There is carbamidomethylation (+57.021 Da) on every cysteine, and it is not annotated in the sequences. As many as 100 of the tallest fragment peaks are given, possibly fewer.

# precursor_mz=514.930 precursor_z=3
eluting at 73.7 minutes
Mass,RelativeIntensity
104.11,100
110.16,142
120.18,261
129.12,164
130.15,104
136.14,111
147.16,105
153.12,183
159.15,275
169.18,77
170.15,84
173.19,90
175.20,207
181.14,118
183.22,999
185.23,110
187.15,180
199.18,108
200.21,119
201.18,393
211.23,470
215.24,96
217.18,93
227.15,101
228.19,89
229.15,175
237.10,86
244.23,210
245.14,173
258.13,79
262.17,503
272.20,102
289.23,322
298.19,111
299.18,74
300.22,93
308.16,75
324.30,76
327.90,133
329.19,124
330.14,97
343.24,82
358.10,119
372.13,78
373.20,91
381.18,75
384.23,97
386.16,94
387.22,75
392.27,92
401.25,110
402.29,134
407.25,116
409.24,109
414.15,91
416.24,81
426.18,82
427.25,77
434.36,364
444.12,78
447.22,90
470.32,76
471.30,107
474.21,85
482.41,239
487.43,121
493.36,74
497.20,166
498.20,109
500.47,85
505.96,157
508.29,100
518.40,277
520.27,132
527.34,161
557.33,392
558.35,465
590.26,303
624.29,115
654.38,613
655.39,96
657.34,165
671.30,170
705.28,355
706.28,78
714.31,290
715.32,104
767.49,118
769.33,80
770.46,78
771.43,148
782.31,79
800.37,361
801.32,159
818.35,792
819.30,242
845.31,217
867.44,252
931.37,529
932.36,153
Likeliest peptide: NM[Oxidation]DLWPLHLYPK - very strong
Modified residues: oxidation on M2; Protein match: Uncharacterized protein (SPN3US_0061, G5DEF4); Species: Salmonella phage; Residues whose order the peaks leave open: N1-M2, D3-L4, P6-L7
Peaks accounted for:
| m/z | ion |
|---|---|
| 262.17 | b(2) |
| 434.36 | y(7)++ |
| 159.15 | imm. W |
| 867.44 | y(7) |
| 244.23 | y(2) |
| 657.34 | y(5) |
| 129.12 | y(1)-H2O |
| 527.34 | y(8)++ |
| 110.16 | imm. H |
| 520.27 | y(4) |
| 407.25 | y(3) |
| 136.14 | imm. Y |
| 147.16 | y(1) |

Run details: The material is from Salmonella phage SPN3US. The sample: material: cells; medium: M9CA medium with glucose. Protease used: trypsin. Instrument: Orbitrap Fusion Lumos. Fragments were measured at unit resolution, so match them within 0.5 m/z.